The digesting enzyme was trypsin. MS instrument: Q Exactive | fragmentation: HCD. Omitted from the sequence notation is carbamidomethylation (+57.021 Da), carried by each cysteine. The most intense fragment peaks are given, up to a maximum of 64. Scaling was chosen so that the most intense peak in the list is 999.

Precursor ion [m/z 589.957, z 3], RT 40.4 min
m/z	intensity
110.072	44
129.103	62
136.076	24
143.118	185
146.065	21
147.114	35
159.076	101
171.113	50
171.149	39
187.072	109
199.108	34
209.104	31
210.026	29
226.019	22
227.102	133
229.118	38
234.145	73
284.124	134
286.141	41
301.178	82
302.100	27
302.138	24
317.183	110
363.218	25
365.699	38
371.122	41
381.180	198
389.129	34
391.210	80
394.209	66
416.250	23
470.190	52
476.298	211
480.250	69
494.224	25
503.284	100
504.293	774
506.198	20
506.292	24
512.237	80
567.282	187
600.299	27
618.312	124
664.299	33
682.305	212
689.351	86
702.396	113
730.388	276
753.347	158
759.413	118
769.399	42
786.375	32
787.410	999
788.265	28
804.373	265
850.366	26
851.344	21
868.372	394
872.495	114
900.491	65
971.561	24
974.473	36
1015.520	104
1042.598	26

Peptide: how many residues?
Peptide length = 16 residues.

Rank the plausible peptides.
RYALPEGIDADSVM[+15.9949]SK
Estimated confidence: 99%

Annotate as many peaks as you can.
y1 (147.11), y2 (234.15), y3 (381.18), y4 (480.25), y5 (567.28), y6 (682.31), y7 (753.35), y8 (868.37), b3 (391.21), b4 (504.29), b5^2+ (301.18), b6 (730.39), b6^2+ (365.70), b7 (787.41), b7^2+ (394.21), b8 (900.49), b9 (1015.52), y1-H2O (129.10), y3-CH4SO (317.18), y4-CH4SO (416.25), y5-CH4SO (503.28), y6-CH4SO (618.31), y6-H2O (664.30), y7-CH4SO (689.35), y8-CH4SO (804.37), y8-H2O (850.37), y8-NH3 (851.34), b7-H2O (769.40), a3 (363.22), a4 (476.30), a6 (702.40), a7 (759.41), a8 (872.50), int GI-CO (143.12), int EG-CO (159.08), int GI (171.11), int EG (187.07), int PE-CO (199.11), int PE (227.10), int ID (229.12), int PEG (284.12), int GID (286.14), int DAD (302.10), int DSV (302.14), int DADS (389.13), int PEGID (512.24), imm. Y (136.08)

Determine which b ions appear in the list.
b3, b4, b5, b6, b7, b8 and b9.

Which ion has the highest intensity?
Peak at m/z 787.410, assigned b7: the first 7 residues (RYALPEG), charge 1+.

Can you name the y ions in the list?
y1, y2, y3, y4, y5, y6, y7 and y8.

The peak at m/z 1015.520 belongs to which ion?
The signal at m/z 1015.520 is annotated b9: the first 9 residues (RYALPEGID), charge 1+.